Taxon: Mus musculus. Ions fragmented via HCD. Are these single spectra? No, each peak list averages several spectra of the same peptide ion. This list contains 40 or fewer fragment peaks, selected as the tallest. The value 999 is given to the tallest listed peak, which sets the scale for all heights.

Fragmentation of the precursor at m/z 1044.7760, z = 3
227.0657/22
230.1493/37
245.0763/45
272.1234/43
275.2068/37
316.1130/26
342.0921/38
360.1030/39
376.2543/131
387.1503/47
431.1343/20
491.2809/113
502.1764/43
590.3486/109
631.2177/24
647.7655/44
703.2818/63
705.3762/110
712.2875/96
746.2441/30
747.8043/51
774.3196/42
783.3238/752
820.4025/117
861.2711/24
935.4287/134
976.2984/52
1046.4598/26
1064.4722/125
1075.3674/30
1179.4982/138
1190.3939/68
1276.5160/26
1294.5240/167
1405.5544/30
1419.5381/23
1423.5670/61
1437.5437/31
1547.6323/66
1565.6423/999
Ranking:
#1 DGDEDEEAEAPVGKPVAEDDEDDDVDTKK (prob. 0.90)
Chemical formula: C126H194N32O61
Intensity explained: 43%
Bond coverage: 13 of 28
Assigned peaks: 275.2068 y2 +KK; 376.2543 y3 +T; 491.2809 y4 +D; 590.3486 y5 +V; 705.3762 y6 +D; 820.4025 y7 +D; 935.4287 y8 +D; 1064.4722 y9 +E; 1179.4982 y10 +D; 1294.5240 y11 +D; 647.7655 y11²⁺; 1423.5670 y12 +E; 712.2875 y12²⁺; 747.8043 y13²⁺ +A; 861.2711 b8; 1046.4598 y9-H2O; 1276.5160 y11-H2O; 1405.5544 y12-H2O; 703.2818 y12-H2O²⁺; 272.1234 int. AEA; 316.1130 int. AED; 342.0921 int. DED-H2O; 360.1030 int. DED; 431.1343 int. AEDD